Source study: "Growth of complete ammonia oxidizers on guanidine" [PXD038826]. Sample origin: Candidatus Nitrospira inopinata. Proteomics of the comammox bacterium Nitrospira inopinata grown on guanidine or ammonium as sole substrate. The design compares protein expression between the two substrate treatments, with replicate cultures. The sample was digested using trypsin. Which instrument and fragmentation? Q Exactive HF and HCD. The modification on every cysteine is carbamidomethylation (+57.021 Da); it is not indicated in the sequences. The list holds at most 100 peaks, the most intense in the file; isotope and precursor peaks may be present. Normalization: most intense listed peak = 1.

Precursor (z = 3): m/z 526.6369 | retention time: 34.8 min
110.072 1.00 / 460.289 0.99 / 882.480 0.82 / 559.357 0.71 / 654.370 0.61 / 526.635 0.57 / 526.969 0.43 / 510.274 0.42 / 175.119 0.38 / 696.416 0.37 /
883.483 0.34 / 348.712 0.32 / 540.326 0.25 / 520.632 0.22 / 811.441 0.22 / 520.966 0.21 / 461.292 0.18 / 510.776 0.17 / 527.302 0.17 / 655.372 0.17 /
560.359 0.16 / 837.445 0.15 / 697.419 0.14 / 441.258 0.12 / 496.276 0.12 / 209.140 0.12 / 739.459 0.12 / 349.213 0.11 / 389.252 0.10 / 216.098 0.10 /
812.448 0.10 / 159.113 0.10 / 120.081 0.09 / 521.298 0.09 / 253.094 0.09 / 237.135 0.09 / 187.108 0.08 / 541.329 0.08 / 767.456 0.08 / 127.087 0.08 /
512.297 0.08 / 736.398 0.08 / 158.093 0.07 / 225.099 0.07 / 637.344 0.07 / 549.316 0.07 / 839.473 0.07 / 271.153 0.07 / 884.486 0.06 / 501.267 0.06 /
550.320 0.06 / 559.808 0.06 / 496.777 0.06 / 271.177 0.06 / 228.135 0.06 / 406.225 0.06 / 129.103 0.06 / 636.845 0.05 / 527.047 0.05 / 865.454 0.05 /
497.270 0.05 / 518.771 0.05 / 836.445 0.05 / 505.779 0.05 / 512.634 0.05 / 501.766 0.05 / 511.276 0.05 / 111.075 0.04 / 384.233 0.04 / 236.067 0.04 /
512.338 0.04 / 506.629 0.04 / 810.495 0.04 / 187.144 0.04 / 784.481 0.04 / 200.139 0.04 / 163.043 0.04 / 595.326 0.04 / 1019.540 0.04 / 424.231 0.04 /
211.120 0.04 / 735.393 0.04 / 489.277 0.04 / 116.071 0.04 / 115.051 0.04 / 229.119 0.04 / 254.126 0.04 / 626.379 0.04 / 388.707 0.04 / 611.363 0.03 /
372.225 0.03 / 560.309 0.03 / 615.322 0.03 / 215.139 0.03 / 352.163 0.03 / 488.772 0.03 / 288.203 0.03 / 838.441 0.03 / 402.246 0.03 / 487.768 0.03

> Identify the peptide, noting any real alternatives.
[+43.0058]-ARLGVNIDHVATLR, probability 0.85

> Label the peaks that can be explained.
110.072	immonium H
111.075	immonium H isotope
115.051	b_1
158.093	y_1-NH3
175.119	y_1
187.144	int TL-CO
200.139	int NI-CO
209.140	int HV-CO
215.139	int TL
225.099	int DH-CO
228.135	int NI
229.119	int ID
237.135	int HV
253.094	int DH
254.126	b_2-NH3
271.153	b_2
271.177	y_2-NH3
288.203	y_2
348.712	y_6++
349.213	y_6++ isotope
352.163	int DHV
372.225	y_3-NH3
384.233	b_3
389.252	y_3
406.225	y_7++
424.231	b_4-NH3
441.258	b_4
460.289	y_4
461.292	y_4 isotope
501.267	b_9-H2O++
501.766	b_9-H2O++ isotope
510.274	b_9++
510.776	b_9++ isotope
511.276	b_9++ 2nd isotope
520.632	parent-H2O+++
520.966	parent-H2O+++ isotope
521.298	parent-H2O+++ 2nd isotope
526.635	parent+++
526.969	parent+++ isotope
527.302	parent+++ 2nd isotope
540.326	b_5
541.329	b_5 isotope
559.357	y_5
559.808	b_10++
560.309	b_10++ isotope
560.359	y_5 isotope
595.326	b_11++
626.379	a_6
636.845	b_12-H2O++
637.344	b_6-NH3
654.370	b_6
655.372	b_6 isotope
696.416	y_6
697.419	y_6 isotope
739.459	a_7
767.456	b_7
811.441	y_7
812.448	y_7 isotope
865.454	b_8-NH3
882.480	b_8
883.483	b_8 isotope
884.486	b_8 2nd isotope
1019.540	b_9

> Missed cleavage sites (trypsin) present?
1 found, after R2.